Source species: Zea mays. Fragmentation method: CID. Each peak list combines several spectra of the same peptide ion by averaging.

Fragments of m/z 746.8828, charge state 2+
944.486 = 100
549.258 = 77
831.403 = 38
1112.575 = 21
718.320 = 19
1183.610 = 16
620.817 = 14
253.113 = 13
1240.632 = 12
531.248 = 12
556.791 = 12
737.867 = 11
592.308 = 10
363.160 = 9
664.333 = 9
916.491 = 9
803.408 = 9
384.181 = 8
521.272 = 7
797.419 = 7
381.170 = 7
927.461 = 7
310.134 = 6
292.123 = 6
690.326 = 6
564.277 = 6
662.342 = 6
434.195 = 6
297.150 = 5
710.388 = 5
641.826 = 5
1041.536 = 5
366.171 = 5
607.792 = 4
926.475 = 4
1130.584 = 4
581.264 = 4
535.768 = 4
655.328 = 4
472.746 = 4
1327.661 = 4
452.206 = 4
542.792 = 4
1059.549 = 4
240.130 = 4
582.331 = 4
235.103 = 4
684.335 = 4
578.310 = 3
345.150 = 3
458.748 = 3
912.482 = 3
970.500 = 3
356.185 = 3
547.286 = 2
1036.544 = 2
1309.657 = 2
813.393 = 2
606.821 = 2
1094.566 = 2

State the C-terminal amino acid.
F, phenylalanine.

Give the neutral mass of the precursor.
Mass (neutral) 1491.751 Da, computed as (m/z − 1.00728) × 2.

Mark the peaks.
235.103 [b2], 240.130 [int PAA], 253.113 [y2], 292.123 [y3-18], 297.150 [int PAAG], 310.134 [y3], 345.150 [b3-18], 363.160 [b3], 381.170 [y4], 384.181 [int PAAGS], 434.195 [b4], 452.206 [y5], 472.746 [b8^2], 521.272 [b9^2], 531.248 [y6-18], 549.258 [y6], 556.791 [b10^2], 581.264 [b5], 592.308 [b11^2], 620.817 [b12^2], 655.328 [b13-18^2], 662.342 [y7], 664.333 [b13^2], 690.326 [a6], 718.320 [b6], 737.867 [prec-18^2], 803.408 [a7], 813.393 [b7-18], 831.403 [b7], 912.482 [y9], 916.491 [a8], 926.475 [b8-18], 927.461 [b8-17], 944.486 [b8], 1041.536 [b9], 1059.549 [y10], 1094.566 [b10-18], 1112.575 [b10], 1130.584 [y11], 1183.610 [b11], 1240.632 [b12], 1309.657 [b13-18], 1327.661 [b13]

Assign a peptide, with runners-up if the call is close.
- FSQAFHLLPAAGSF	firm

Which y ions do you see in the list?
y2, y3, y4, y5, y6, y7, y9, y10 and y11.

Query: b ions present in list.
b2, b3, b4, b5, b6, b7, b8, b9, b10, b11, b12 and b13.

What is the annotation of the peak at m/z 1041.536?
The annotation at m/z 1041.536 is b9, which stands for the first 9 residues (FSQAFHLLP), charge 1+.